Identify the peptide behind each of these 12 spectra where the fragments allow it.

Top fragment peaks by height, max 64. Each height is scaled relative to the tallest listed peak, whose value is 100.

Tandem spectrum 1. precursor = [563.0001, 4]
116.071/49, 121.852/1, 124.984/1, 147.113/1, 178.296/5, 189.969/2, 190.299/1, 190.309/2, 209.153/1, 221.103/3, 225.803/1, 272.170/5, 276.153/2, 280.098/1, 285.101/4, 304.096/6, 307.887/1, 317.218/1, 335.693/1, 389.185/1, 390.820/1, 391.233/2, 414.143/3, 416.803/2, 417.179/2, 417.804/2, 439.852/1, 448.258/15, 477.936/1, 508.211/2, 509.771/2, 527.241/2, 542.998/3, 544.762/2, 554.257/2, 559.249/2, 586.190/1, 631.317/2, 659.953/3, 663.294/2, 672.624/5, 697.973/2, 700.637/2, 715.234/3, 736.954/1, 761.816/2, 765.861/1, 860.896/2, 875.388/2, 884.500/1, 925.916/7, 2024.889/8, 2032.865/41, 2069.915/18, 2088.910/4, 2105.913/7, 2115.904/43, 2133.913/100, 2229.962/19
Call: M[+15.9949]HEGDEGPGHHH[+57.0215]KPGLGEGTP, probability 10%; M[+15.9949]HEGDEGPGH[+57.0215]HHKPGLGEGTP, probability 10%; M[+15.9949]HEGDEGPGHH[+57.0215]HKPGLGEGTP, probability 10%
Localization is not certain.
Explained peaks under the best match:
116.071/49 <y1>, 121.852/1 <unassigned>, 124.984/1 <unassigned>, 147.113/1 <unassigned>, 178.296/5 <unassigned>, 189.969/2 <unassigned>, 190.299/1 <unassigned>, 190.309/2 <unassigned>, 209.153/1 <unassigned>, 221.103/3 <b2-CH4SO>, 225.803/1 <unassigned>, 272.170/5 <unassigned>, 276.153/2 <unassigned>, 280.098/1 <unassigned>, 285.101/4 <b2>, 304.096/6 <unassigned>, 307.887/1 <unassigned>, 317.218/1 <unassigned>, 335.693/1 <unassigned>, 389.185/1 <unassigned>, 390.820/1 <unassigned>, 391.233/2 <unassigned>, 414.143/3 <b3>, 416.803/2 <unassigned>, 417.179/2 <unassigned>, 417.804/2 <unassigned>, 439.852/1 <unassigned>, 448.258/15 <unassigned>, 477.936/1 <unassigned>, 508.211/2 <b13 3+>, 509.771/2 <unassigned>, 527.241/2 <unassigned>, 542.998/3 <unassigned>, 544.762/2 <unassigned>, 554.257/2 <unassigned>, 559.249/2 <unassigned>, 586.190/1 <b5>, 631.317/2 <unassigned>, 659.953/3 <unassigned>, 663.294/2 <unassigned>, 672.624/5 <unassigned>, 697.973/2 <unassigned>, 700.637/2 <unassigned>, 715.234/3 <b6>, 736.954/1 <unassigned>, 761.816/2 <b13 2+>, 765.861/1 <unassigned>, 860.896/2 <unassigned>, 875.388/2 <unassigned>, 884.500/1 <unassigned>, 925.916/7 <unassigned>, 2024.889/8 <unassigned>, 2032.865/41 <b19>, 2069.915/18 <b20-CH4SO>, 2088.910/4 <unassigned>, 2105.913/7 <a20>, 2115.904/43 <b20-H2O>, 2133.913/100 <b20>, 2229.962/19 <unassigned>

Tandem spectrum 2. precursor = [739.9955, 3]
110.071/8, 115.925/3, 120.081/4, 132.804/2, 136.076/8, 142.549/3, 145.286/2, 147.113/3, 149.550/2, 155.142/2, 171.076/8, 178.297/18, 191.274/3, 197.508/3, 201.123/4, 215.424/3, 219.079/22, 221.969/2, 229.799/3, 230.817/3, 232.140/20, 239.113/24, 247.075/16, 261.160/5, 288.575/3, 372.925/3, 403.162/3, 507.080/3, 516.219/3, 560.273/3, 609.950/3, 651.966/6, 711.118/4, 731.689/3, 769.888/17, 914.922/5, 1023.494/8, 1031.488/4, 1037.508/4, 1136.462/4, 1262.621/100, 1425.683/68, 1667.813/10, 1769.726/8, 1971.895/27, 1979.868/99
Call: DMGSC[+57.0215]EIYPQTIQHNPN[+0.9840]GR, probability 75%
Explained peaks:
110.071/8 <imm H>, 115.925/3 <unassigned>, 120.081/4 <unassigned>, 132.804/2 <unassigned>, 136.076/8 <imm Y>, 142.549/3 <unassigned>, 145.286/2 <unassigned>, 147.113/3 <unassigned>, 149.550/2 <unassigned>, 155.142/2 <unassigned>, 171.076/8 <unassigned>, 178.297/18 <unassigned>, 191.274/3 <unassigned>, 197.508/3 <unassigned>, 201.123/4 <unassigned>, 215.424/3 <unassigned>, 219.079/22 <a2>, 221.969/2 <unassigned>, 229.799/3 <unassigned>, 230.817/3 <unassigned>, 232.140/20 <y2>, 239.113/24 <unassigned>, 247.075/16 <b2>, 261.160/5 <unassigned>, 288.575/3 <unassigned>, 372.925/3 <unassigned>, 403.162/3 <internal C[+57.0215]EI>, 507.080/3 <unassigned>, 516.219/3 <unassigned>, 560.273/3 <unassigned>, 609.950/3 <unassigned>, 651.966/6 <unassigned>, 711.118/4 <unassigned>, 731.689/3 <unassigned>, 769.888/17 <y13 2+>, 914.922/5 <unassigned>, 1023.494/8 <unassigned>, 1031.488/4 <unassigned>, 1037.508/4 <y9>, 1136.462/4 <unassigned>, 1262.621/100 <y11>, 1425.683/68 <y12>, 1667.813/10 <y14>, 1769.726/8 <unassigned>, 1971.895/27 <y17>, 1979.868/99 <unassigned>

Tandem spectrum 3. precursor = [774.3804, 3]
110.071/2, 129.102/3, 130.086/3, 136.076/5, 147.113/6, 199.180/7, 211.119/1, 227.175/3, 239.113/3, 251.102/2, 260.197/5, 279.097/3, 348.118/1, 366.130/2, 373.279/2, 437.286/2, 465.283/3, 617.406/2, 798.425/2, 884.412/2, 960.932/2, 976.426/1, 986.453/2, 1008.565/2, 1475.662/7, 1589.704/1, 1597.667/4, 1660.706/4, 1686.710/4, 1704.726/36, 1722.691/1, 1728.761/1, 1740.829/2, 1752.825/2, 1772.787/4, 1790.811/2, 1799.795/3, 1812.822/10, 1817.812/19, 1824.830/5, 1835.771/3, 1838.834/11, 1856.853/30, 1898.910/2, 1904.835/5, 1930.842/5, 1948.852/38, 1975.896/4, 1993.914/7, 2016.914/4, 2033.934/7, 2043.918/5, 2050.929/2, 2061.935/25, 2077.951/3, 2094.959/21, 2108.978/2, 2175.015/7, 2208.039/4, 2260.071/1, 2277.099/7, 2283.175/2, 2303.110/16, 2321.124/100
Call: IITHPNFNGNTLDNDIMLIK plus a calcium ion in place of two protons (+37.947 Da), site not determined, probability 90%
Organism: Sus scrofa
Explained peaks:
110.071/2 <imm H>, 129.102/3 <y1-H2O>, 130.086/3 <y1-NH3>, 136.076/5 <unassigned>, 147.113/6 <y1>, 199.180/7 <a2>, 211.119/1 <internal TH-CO>, 227.175/3 <b2>, 239.113/3 <internal TH>, 251.102/2 <unassigned>, 260.197/5 <y2>, 279.097/3 <unassigned>, 348.118/1 <unassigned>, 366.130/2 <unassigned>, 373.279/2 <y3>, 437.286/2 <a4>, 465.283/3 <b4>, 617.406/2 <y5>, 798.425/2 <unassigned>, 884.412/2 <unassigned>, 960.932/2 <unassigned>, 976.426/1 <unassigned>, 986.453/2 <unassigned>, 1008.565/2 <unassigned>, 1475.662/7 <b13>, 1589.704/1 <b14>, 1597.667/4 <unassigned>, 1660.706/4 <unassigned>, 1686.710/4 <b15-H2O>, 1704.726/36 <b15>, 1722.691/1 <unassigned>, 1728.761/1 <unassigned>, 1740.829/2 <unassigned>, 1752.825/2 <unassigned>, 1772.787/4 <unassigned>, 1790.811/2 <unassigned>, 1799.795/3 <b16-H2O>, 1812.822/10 <unassigned>, 1817.812/19 <b16>, 1824.830/5 <unassigned>, 1835.771/3 <unassigned>, 1838.834/11 <y16-H2O>, 1856.853/30 <y16>, 1898.910/2 <unassigned>, 1904.835/5 <unassigned>, 1930.842/5 <b17-H2O>, 1948.852/38 <b17>, 1975.896/4 <y17-H2O>, 1993.914/7 <y17>, 2016.914/4 <unassigned>, 2033.934/7 <a18>, 2043.918/5 <b18-H2O>, 2050.929/2 <unassigned>, 2061.935/25 <b18>, 2077.951/3 <unassigned>, 2094.959/21 <y18>, 2108.978/2 <unassigned>, 2175.015/7 <b19>, 2208.039/4 <y19>, 2260.071/1 <unassigned>, 2277.099/7 <unassigned>, 2283.175/2 <unassigned>, 2303.110/16 <unassigned>, 2321.124/100 <precursor>

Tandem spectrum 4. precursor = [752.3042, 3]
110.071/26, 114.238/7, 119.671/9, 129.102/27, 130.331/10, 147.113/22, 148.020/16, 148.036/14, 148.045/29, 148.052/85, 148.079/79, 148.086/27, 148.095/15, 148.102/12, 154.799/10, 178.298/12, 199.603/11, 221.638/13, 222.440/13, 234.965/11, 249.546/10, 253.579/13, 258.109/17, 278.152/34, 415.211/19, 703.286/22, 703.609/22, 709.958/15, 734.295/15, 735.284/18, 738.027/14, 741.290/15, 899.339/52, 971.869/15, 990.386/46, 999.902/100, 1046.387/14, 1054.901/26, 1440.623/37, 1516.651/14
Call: EQSIFGDHRDEEEETHMK with a calcium ion in place of two protons (+37.947 Da); the site is not settled, probability 40%
Explained peaks:
110.071/26 <imm H>, 114.238/7 <unassigned>, 119.671/9 <unassigned>, 129.102/27 <y1-H2O>, 130.331/10 <unassigned>, 147.113/22 <y1>, 148.020/16 <unassigned>, 148.036/14 <unassigned>, 148.045/29 <unassigned>, 148.052/85 <unassigned>, 148.079/79 <unassigned>, 148.086/27 <unassigned>, 148.095/15 <unassigned>, 148.102/12 <unassigned>, 154.799/10 <unassigned>, 178.298/12 <unassigned>, 199.603/11 <unassigned>, 221.638/13 <unassigned>, 222.440/13 <unassigned>, 234.965/11 <unassigned>, 249.546/10 <unassigned>, 253.579/13 <unassigned>, 258.109/17 <b2>, 278.152/34 <y2>, 415.211/19 <y3>, 703.286/22 <unassigned>, 703.609/22 <unassigned>, 709.958/15 <unassigned>, 734.295/15 <unassigned>, 735.284/18 <unassigned>, 738.027/14 <unassigned>, 741.290/15 <b12 2+>, 899.339/52 <y14 2+>, 971.869/15 <unassigned>, 990.386/46 <y16-H2O 2+>, 999.902/100 <unassigned>, 1046.387/14 <b17-NH3 2+>, 1054.901/26 <b17 2+>, 1440.623/37 <y11>, 1516.651/14 <unassigned>

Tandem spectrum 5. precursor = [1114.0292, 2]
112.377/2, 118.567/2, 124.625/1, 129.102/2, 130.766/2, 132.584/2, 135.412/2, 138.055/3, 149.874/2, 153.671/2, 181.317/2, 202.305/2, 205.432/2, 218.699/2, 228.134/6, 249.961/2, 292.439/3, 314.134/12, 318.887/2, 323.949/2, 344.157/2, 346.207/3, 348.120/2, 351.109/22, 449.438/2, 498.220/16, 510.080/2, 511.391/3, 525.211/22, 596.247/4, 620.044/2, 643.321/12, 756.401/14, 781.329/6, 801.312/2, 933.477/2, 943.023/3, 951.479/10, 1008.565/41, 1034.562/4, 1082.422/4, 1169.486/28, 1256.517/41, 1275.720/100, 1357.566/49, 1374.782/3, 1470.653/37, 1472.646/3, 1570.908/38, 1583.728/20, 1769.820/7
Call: TLVGSEYNTRREQC[+57.0215]ETGAR, probability 30%; KAQEWQPVYPM[+15.9949]SQLSFDR at M+1, probability 10%
More than one peptide fits the precursor and some of the fragments.
Explained peaks under the best match:
112.377/2 <unassigned>, 118.567/2 <unassigned>, 124.625/1 <unassigned>, 129.102/2 <unassigned>, 130.766/2 <unassigned>, 132.584/2 <unassigned>, 135.412/2 <unassigned>, 138.055/3 <unassigned>, 149.874/2 <unassigned>, 153.671/2 <unassigned>, 181.317/2 <unassigned>, 202.305/2 <unassigned>, 205.432/2 <unassigned>, 218.699/2 <unassigned>, 228.134/6 <unassigned>, 249.961/2 <unassigned>, 292.439/3 <unassigned>, 314.134/12 <unassigned>, 318.887/2 <unassigned>, 323.949/2 <unassigned>, 344.157/2 <unassigned>, 346.207/3 <unassigned>, 348.120/2 <unassigned>, 351.109/22 <unassigned>, 449.438/2 <unassigned>, 498.220/16 <unassigned>, 510.080/2 <unassigned>, 511.391/3 <unassigned>, 525.211/22 <unassigned>, 596.247/4 <unassigned>, 620.044/2 <unassigned>, 643.321/12 <unassigned>, 756.401/14 <unassigned>, 781.329/6 <unassigned>, 801.312/2 <unassigned>, 933.477/2 <unassigned>, 943.023/3 <unassigned>, 951.479/10 <unassigned>, 1008.565/41 <unassigned>, 1034.562/4 <unassigned>, 1082.422/4 <unassigned>, 1169.486/28 <unassigned>, 1256.517/41 <unassigned>, 1275.720/100 <unassigned>, 1357.566/49 <unassigned>, 1374.782/3 <unassigned>, 1470.653/37 <unassigned>, 1472.646/3 <unassigned>, 1570.908/38 <unassigned>, 1583.728/20 <unassigned>, 1769.820/7 <y14>

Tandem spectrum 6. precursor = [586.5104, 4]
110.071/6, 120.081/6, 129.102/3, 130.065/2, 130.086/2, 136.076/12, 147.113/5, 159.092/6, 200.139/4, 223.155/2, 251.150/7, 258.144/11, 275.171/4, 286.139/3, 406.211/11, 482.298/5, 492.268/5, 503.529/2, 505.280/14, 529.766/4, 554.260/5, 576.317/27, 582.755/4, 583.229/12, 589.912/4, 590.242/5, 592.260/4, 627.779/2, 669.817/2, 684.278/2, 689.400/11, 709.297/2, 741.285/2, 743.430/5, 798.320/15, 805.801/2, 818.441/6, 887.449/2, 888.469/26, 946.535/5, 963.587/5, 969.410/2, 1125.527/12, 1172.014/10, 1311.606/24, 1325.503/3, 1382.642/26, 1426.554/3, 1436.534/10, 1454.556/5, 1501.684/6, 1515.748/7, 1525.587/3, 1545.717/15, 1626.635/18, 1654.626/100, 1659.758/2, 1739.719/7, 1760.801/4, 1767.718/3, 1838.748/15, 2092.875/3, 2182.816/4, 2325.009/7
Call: unknown

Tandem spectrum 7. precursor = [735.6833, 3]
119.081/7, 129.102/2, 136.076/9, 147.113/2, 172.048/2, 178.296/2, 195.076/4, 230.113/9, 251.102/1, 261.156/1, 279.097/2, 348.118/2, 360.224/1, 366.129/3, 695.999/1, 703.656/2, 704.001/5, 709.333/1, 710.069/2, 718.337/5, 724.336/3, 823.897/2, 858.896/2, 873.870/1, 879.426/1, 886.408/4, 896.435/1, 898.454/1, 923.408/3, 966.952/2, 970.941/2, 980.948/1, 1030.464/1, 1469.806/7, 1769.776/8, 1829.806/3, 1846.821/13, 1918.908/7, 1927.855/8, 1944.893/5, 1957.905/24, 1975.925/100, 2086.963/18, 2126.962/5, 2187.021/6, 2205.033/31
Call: TQGGSQSSYVLQTEELVVNK with a calcium ion in place of two protons (+37.947 Da) (unlocalised), probability 40%
Explained peaks:
119.081/7 <unassigned>, 129.102/2 <y1-H2O>, 136.076/9 <imm Y>, 147.113/2 <y1>, 172.048/2 <unassigned>, 178.296/2 <unassigned>, 195.076/4 <unassigned>, 230.113/9 <b2>, 251.102/1 <internal SY>, 261.156/1 <y2>, 279.097/2 <unassigned>, 348.118/2 <unassigned>, 360.224/1 <y3>, 366.129/3 <unassigned>, 695.999/1 <unassigned>, 703.656/2 <unassigned>, 704.001/5 <unassigned>, 709.333/1 <unassigned>, 710.069/2 <unassigned>, 718.337/5 <unassigned>, 724.336/3 <unassigned>, 823.897/2 <y14 2+>, 858.896/2 <unassigned>, 873.870/1 <unassigned>, 879.426/1 <y15-NH3 2+>, 886.408/4 <unassigned>, 896.435/1 <unassigned>, 898.454/1 <unassigned>, 923.408/3 <unassigned>, 966.952/2 <unassigned>, 970.941/2 <unassigned>, 980.948/1 <unassigned>, 1030.464/1 <unassigned>, 1469.806/7 <unassigned>, 1769.776/8 <unassigned>, 1829.806/3 <unassigned>, 1846.821/13 <unassigned>, 1918.908/7 <y17>, 1927.855/8 <b18-NH3>, 1944.893/5 <b18>, 1957.905/24 <y18-H2O>, 1975.925/100 <y18>, 2086.963/18 <y19-NH3>, 2126.962/5 <unassigned>, 2187.021/6 <unassigned>, 2205.033/31 <precursor>

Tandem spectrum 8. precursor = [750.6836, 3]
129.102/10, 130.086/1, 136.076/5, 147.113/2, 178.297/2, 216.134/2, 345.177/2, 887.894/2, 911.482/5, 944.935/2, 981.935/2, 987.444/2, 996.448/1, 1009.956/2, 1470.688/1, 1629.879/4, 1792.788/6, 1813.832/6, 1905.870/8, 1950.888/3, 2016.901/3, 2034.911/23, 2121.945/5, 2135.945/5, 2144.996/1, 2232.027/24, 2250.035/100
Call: no peptide assigned

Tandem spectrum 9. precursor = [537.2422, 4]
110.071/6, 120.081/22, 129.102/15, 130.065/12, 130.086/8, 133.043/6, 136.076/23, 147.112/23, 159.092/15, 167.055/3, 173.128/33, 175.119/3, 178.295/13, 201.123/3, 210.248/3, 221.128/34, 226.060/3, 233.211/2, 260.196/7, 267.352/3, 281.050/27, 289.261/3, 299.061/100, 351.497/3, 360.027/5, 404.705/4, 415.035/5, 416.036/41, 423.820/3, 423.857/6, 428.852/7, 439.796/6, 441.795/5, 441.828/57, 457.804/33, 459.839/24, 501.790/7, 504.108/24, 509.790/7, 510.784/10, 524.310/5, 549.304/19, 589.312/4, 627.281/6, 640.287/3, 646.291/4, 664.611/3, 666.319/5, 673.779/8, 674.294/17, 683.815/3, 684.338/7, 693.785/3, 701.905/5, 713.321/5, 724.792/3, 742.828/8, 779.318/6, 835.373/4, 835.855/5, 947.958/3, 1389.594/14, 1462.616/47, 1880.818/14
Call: TFQVLGNLYSEGDC[+57.0215]TYLK with a calcium ion in place of two protons (+37.947 Da) (unlocalised), probability 40%
Explained peaks:
110.071/6 <unassigned>, 120.081/22 <imm F>, 129.102/15 <y1-H2O>, 130.065/12 <unassigned>, 130.086/8 <y1-NH3>, 133.043/6 <imm C(cam)>, 136.076/23 <imm Y>, 147.112/23 <y1>, 159.092/15 <unassigned>, 167.055/3 <unassigned>, 173.128/33 <unassigned>, 175.119/3 <unassigned>, 178.295/13 <unassigned>, 201.123/3 <unassigned>, 210.248/3 <unassigned>, 221.128/34 <a2>, 226.060/3 <unassigned>, 233.211/2 <unassigned>, 260.196/7 <y2>, 267.352/3 <unassigned>, 281.050/27 <unassigned>, 289.261/3 <unassigned>, 299.061/100 <unassigned>, 351.497/3 <unassigned>, 360.027/5 <unassigned>, 404.705/4 <unassigned>, 415.035/5 <unassigned>, 416.036/41 <unassigned>, 423.820/3 <unassigned>, 423.857/6 <unassigned>, 428.852/7 <unassigned>, 439.796/6 <unassigned>, 441.795/5 <unassigned>, 441.828/57 <unassigned>, 457.804/33 <unassigned>, 459.839/24 <unassigned>, 501.790/7 <unassigned>, 504.108/24 <unassigned>, 509.790/7 <unassigned>, 510.784/10 <unassigned>, 524.310/5 <y4>, 549.304/19 <unassigned>, 589.312/4 <unassigned>, 627.281/6 <unassigned>, 640.287/3 <unassigned>, 646.291/4 <unassigned>, 664.611/3 <unassigned>, 666.319/5 <y5-H2O>, 673.779/8 <unassigned>, 674.294/17 <unassigned>, 683.815/3 <unassigned>, 684.338/7 <y5>, 693.785/3 <y11 2+>, 701.905/5 <unassigned>, 713.321/5 <unassigned>, 724.792/3 <unassigned>, 742.828/8 <unassigned>, 779.318/6 <y13 2+>, 835.373/4 <unassigned>, 835.855/5 <y14 2+>, 947.958/3 <unassigned>, 1389.594/14 <unassigned>, 1462.616/47 <b13>, 1880.818/14 <y16-NH3>

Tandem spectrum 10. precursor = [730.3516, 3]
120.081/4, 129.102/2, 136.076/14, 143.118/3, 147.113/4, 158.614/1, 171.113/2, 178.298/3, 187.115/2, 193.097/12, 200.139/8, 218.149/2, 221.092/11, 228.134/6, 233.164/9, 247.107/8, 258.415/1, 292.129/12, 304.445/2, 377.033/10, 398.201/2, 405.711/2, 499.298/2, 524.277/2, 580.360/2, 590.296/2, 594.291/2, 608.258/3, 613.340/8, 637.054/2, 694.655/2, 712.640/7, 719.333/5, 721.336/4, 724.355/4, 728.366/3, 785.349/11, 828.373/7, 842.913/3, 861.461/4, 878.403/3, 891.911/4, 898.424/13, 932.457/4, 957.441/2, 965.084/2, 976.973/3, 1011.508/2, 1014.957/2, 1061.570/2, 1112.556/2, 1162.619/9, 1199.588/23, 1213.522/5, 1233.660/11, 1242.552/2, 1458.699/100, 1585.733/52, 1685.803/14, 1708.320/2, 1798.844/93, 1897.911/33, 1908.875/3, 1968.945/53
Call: GYAVNVFDIQQGFDNPQVR + a sodium ion in place of a proton (+21.982 Da) (site open), probability 90%
Organism: Homo sapiens
Explained peaks:
120.081/4 <imm F>, 129.102/2 <unassigned>, 136.076/14 <imm Y>, 143.118/3 <internal AV-CO>, 147.113/4 <unassigned>, 158.614/1 <unassigned>, 171.113/2 <internal AV>, 178.298/3 <unassigned>, 187.115/2 <unassigned>, 193.097/12 <a2>, 200.139/8 <internal QV-CO>, 218.149/2 <unassigned>, 221.092/11 <b2>, 228.134/6 <internal QV>, 233.164/9 <unassigned>, 247.107/8 <unassigned>, 258.415/1 <unassigned>, 292.129/12 <b3>, 304.445/2 <unassigned>, 377.033/10 <unassigned>, 398.201/2 <unassigned>, 405.711/2 <unassigned>, 499.298/2 <y4>, 524.277/2 <unassigned>, 580.360/2 <unassigned>, 590.296/2 <unassigned>, 594.291/2 <unassigned>, 608.258/3 <unassigned>, 613.340/8 <y5>, 637.054/2 <unassigned>, 694.655/2 <unassigned>, 712.640/7 <unassigned>, 719.333/5 <unassigned>, 721.336/4 <unassigned>, 724.355/4 <unassigned>, 728.366/3 <y6>, 785.349/11 <unassigned>, 828.373/7 <unassigned>, 842.913/3 <unassigned>, 861.461/4 <unassigned>, 878.403/3 <unassigned>, 891.911/4 <unassigned>, 898.424/13 <unassigned>, 932.457/4 <y8>, 957.441/2 <unassigned>, 965.084/2 <unassigned>, 976.973/3 <unassigned>, 1011.508/2 <unassigned>, 1014.957/2 <unassigned>, 1061.570/2 <unassigned>, 1112.556/2 <unassigned>, 1162.619/9 <unassigned>, 1199.588/23 <unassigned>, 1213.522/5 <unassigned>, 1233.660/11 <unassigned>, 1242.552/2 <unassigned>, 1458.699/100 <unassigned>, 1585.733/52 <y13>, 1685.803/14 <unassigned>, 1708.320/2 <unassigned>, 1798.844/93 <y15>, 1897.911/33 <y16>, 1908.875/3 <unassigned>, 1968.945/53 <y17>

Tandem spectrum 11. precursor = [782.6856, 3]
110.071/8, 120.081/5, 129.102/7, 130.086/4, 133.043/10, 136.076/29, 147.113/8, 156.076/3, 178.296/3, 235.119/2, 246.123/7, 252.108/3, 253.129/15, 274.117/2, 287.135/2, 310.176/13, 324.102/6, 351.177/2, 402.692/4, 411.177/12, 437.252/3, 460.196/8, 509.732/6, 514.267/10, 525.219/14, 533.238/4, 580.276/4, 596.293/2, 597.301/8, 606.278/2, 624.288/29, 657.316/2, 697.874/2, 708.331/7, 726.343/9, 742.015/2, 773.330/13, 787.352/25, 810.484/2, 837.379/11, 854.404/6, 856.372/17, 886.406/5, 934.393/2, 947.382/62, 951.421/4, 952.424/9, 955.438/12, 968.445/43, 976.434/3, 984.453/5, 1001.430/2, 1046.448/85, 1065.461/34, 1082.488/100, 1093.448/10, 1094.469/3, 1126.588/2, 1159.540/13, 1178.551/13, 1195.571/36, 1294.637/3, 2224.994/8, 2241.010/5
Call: SWHNVYC[+57.0215]VINNQEM[+57.0215]GFYK, probability 60%; SWHNVYC[+57.0215]VINNQE[+57.0215]MGFYK, probability 15%
Localization is not certain.
Explained peaks under the best match:
110.071/8 <imm H>, 120.081/5 <imm F>, 129.102/7 <y1-H2O>, 130.086/4 <y1-NH3>, 133.043/10 <imm C(cam)>, 136.076/29 <imm Y>, 147.113/8 <y1>, 156.076/3 <unassigned>, 178.296/3 <unassigned>, 235.119/2 <unassigned>, 246.123/7 <a2>, 252.108/3 <internal HN>, 253.129/15 <unassigned>, 274.117/2 <b2>, 287.135/2 <unassigned>, 310.176/13 <y2>, 324.102/6 <internal YC[+57.0215]>, 351.177/2 <internal HNV>, 402.692/4 <unassigned>, 411.177/12 <b3>, 437.252/3 <unassigned>, 460.196/8 <unassigned>, 509.732/6 <unassigned>, 514.267/10 <y4>, 525.219/14 <b4>, 533.238/4 <unassigned>, 580.276/4 <b9 2+>, 596.293/2 <a5>, 597.301/8 <unassigned>, 606.278/2 <b5-H2O>, 624.288/29 <b5>, 657.316/2 <unassigned>, 697.874/2 <unassigned>, 708.331/7 <unassigned>, 726.343/9 <unassigned>, 742.015/2 <unassigned>, 773.330/13 <unassigned>, 787.352/25 <b6>, 810.484/2 <unassigned>, 837.379/11 <unassigned>, 854.404/6 <unassigned>, 856.372/17 <unassigned>, 886.406/5 <unassigned>, 934.393/2 <unassigned>, 947.382/62 <b7>, 951.421/4 <unassigned>, 952.424/9 <unassigned>, 955.438/12 <unassigned>, 968.445/43 <y15 2+>, 976.434/3 <unassigned>, 984.453/5 <unassigned>, 1001.430/2 <unassigned>, 1046.448/85 <b8>, 1065.461/34 <unassigned>, 1082.488/100 <unassigned>, 1093.448/10 <unassigned>, 1094.469/3 <unassigned>, 1126.588/2 <unassigned>, 1159.540/13 <b9>, 1178.551/13 <unassigned>, 1195.571/36 <unassigned>, 1294.637/3 <unassigned>, 2224.994/8 <unassigned>, 2241.010/5 <y17-H2O>

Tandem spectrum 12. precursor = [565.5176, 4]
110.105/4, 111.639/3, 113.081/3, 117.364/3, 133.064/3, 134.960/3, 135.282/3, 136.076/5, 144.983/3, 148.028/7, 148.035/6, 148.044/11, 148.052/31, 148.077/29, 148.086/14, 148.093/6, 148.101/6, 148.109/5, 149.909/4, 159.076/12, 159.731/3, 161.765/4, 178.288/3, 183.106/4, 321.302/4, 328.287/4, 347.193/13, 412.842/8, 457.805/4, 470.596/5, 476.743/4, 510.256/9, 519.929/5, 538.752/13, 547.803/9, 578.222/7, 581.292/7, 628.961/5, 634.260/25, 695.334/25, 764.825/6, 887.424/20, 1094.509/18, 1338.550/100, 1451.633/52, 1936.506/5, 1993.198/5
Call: DAGIEPGPDTYLALLNAYAEK + a calcium ion in place of two protons (+37.947 Da) (site open), probability 40%
Explained peaks:
110.105/4 <unassigned>, 111.639/3 <unassigned>, 113.081/3 <unassigned>, 117.364/3 <unassigned>, 133.064/3 <unassigned>, 134.960/3 <unassigned>, 135.282/3 <unassigned>, 136.076/5 <imm Y>, 144.983/3 <unassigned>, 148.028/7 <unassigned>, 148.035/6 <unassigned>, 148.044/11 <unassigned>, 148.052/31 <unassigned>, 148.077/29 <unassigned>, 148.086/14 <unassigned>, 148.093/6 <unassigned>, 148.101/6 <unassigned>, 148.109/5 <unassigned>, 149.909/4 <unassigned>, 159.076/12 <a2>, 159.731/3 <unassigned>, 161.765/4 <unassigned>, 178.288/3 <unassigned>, 183.106/4 <unassigned>, 321.302/4 <unassigned>, 328.287/4 <unassigned>, 347.193/13 <y3>, 412.842/8 <unassigned>, 457.805/4 <unassigned>, 470.596/5 <unassigned>, 476.743/4 <unassigned>, 510.256/9 <y4>, 519.929/5 <unassigned>, 538.752/13 <unassigned>, 547.803/9 <unassigned>, 578.222/7 <unassigned>, 581.292/7 <y5>, 628.961/5 <unassigned>, 634.260/25 <unassigned>, 695.334/25 <y6>, 764.825/6 <unassigned>, 887.424/20 <y16 2+>, 1094.509/18 <unassigned>, 1338.550/100 <b13>, 1451.633/52 <b14>, 1936.506/5 <unassigned>, 1993.198/5 <unassigned>

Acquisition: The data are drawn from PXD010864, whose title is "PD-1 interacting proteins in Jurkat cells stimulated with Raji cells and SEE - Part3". The sample was sourced from Homo sapiens. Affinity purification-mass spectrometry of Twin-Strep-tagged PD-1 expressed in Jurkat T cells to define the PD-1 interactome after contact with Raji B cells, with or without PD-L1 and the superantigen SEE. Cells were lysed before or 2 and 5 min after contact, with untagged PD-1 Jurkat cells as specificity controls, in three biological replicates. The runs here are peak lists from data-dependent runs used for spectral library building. Jurkat-Raji cell pellets lysed in n-dodecyl-beta-maltoside buffer; PD-1-OST complexes purified on Strep-Tactin Sepharose and eluted with D-biotin; trypsin digestion; Orbitrap Fusion Lumos DDA with HCD for spectral library, quantification by SWATH-MS. Protease used: trypsin. Spectrometer: Orbitrap Fusion Lumos. Fragment peaks have been charge-reduced to 1+ wherever their charge could be determined.